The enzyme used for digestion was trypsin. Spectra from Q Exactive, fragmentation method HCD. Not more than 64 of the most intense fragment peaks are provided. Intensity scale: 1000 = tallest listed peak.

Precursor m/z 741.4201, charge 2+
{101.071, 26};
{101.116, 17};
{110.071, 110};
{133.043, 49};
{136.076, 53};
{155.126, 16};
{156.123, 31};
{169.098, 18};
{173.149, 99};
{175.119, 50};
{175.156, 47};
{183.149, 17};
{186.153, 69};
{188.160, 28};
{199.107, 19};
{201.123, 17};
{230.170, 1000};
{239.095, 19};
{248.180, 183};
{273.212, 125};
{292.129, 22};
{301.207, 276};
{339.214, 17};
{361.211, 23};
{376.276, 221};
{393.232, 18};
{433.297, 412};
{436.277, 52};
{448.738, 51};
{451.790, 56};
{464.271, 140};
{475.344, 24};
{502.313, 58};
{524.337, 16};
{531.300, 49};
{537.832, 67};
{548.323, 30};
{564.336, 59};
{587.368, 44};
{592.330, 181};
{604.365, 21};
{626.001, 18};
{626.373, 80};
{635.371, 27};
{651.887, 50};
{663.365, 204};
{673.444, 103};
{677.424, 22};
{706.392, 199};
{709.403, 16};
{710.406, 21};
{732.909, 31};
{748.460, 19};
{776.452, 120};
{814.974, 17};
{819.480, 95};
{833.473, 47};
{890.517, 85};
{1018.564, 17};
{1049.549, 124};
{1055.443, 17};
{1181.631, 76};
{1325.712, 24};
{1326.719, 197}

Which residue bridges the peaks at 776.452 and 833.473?
Observed difference: 57.021. Matching residue: glycine (G). Residue mass: 57.021.

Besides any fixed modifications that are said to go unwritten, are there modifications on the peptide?
Yes, record a TMT 6/10/11-plex tag on the N-terminus and a TMT 6/10/11-plex tag on K10.

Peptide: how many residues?
It contains 10 residues.

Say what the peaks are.
- 101.07: Imm-Q
- 136.08: Imm-Y
- 230.17: whole tag
- 273.21: a1
- 292.13: int YQ
- 301.21: b1
- 376.28: y1
- 433.30: y2
- 436.28: a2
- 464.27: b2
- 531.30: y3-NH3
- 548.32: y3
- 564.34: a3
- 592.33: b3
- 635.37: a4
- 663.37: b4
- 706.39: y5
- 732.91: parent-NH3²⁺
- 748.46: a5
- 776.45: b5
- 819.48: y6
- 833.47: b6
- 890.52: y7
- 1018.56: y8
- 1049.55: b8
- 1181.63: y9

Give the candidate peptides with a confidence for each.
[TMT6plex]-AYQAIGTDGK[TMT6plex] [99%]

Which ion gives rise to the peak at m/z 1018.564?
Peak m/z 1018.564 -> y8: the last 8 residues (QAIGTDGK), charge 1+.

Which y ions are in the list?
y1, y2, y3, y5, y6, y7, y8 and y9.

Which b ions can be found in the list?
b1, b2, b3, b4, b5, b6 and b8.